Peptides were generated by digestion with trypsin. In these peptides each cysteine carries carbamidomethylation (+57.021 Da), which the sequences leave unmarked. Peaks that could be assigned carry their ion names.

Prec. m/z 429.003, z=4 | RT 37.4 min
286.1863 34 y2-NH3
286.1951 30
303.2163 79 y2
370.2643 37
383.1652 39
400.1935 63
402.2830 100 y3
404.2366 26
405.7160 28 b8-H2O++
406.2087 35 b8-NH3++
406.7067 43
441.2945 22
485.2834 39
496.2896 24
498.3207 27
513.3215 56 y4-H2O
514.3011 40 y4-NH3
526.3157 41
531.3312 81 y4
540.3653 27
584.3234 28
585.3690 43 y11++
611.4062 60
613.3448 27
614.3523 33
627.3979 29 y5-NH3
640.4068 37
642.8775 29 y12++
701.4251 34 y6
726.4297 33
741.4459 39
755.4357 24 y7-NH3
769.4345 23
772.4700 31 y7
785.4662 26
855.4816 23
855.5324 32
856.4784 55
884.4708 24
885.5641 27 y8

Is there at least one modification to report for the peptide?
No, nothing to report.

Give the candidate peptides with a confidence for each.
QATKDAGRIAGLEVKR - very strong, 99%

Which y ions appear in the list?
y2, y3, y4, y6, y7, y8, y11 and y12.

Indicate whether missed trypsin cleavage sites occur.
Yes; the enzyme missed 3, after K4, R8 and K15.